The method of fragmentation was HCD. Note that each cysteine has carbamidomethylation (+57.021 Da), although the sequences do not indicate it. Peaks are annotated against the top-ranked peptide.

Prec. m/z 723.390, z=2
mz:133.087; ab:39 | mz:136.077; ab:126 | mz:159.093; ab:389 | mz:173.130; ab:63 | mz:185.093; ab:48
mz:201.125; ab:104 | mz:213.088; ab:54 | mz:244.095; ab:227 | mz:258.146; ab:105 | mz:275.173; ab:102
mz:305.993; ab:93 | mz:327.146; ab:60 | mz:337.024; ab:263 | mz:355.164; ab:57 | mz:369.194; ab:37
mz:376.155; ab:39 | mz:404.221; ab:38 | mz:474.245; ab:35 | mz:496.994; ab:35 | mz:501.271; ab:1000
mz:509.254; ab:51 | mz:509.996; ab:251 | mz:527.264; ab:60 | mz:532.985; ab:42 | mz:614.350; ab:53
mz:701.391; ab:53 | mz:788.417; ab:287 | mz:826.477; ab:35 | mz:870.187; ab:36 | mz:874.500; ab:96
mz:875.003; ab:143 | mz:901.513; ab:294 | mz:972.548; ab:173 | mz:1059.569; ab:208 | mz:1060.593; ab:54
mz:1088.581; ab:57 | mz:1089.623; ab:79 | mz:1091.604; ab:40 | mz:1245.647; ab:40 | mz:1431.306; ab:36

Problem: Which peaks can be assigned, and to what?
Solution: 275.173 y2 +QK; 404.221 y3 +E; 501.271 y4 +P; 614.350 y5 +I; 701.391 y6 +S; 788.417 y7 +S; 901.513 y8 +L; 972.548 y9 +A; 1059.569 y10 +S; 1245.647 y11 +W; 201.125 b2 +VT; 474.245 b4 +WS; 258.146 y2-NH3; 369.194 b3-H2O; 527.264 b5-H2O; 173.130 a2; 355.164 internal PEQ; 159.093 immonium W

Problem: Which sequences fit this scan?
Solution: VTWSALSSIPEQK - very high, 99%

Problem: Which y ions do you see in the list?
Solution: y2, y3, y4, y5, y6, y7, y8, y9, y10 and y11.

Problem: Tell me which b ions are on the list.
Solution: b2 and b4.

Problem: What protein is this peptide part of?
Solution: Serine incorporator 2 (SERINC2, Q96SA4), residues 281 to 293.